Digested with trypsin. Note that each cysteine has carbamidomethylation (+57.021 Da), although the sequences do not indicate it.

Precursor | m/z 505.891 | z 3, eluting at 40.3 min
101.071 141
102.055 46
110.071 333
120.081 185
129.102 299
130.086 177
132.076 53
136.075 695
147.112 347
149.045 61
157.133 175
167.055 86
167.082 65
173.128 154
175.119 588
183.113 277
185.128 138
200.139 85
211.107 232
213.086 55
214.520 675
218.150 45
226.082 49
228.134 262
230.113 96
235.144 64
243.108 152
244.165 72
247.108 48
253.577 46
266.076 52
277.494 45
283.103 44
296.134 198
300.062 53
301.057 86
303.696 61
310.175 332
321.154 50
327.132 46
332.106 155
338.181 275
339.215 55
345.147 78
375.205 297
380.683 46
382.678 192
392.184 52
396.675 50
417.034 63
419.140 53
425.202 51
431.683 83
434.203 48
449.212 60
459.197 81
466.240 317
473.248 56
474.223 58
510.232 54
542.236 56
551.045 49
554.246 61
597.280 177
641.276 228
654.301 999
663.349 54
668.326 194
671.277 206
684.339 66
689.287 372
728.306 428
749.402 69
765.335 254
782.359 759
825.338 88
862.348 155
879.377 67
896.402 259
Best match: TGHYTEVSSEDYK, 99%
PTMs: none | Chemical formula: C65H94N16O26 | Calculated mass: 1514.6525 Da | Bonds covered: 9 of 12 | Measured neutral mass: 1514.651 Da | Order not shown by the fragments: T1-H3, T5-E6
Matched peaks: 147.11 is y1, 310.18 is y2, 425.20 is y3, 554.25 is y4, 641.28 is y5, 728.31 is y6, 296.13 is b3, 459.20 is b4, 689.29 is b6, 345.15 is b6++, 129.10 is y1-H2O, 130.09 is y1-NH3, 542.24 is b5-H2O, 671.28 is b6-H2O, 332.11 is internal SED, 419.14 is internal SSED, 102.06 is imm. E, 110.07 is imm. H, 136.08 is imm. Y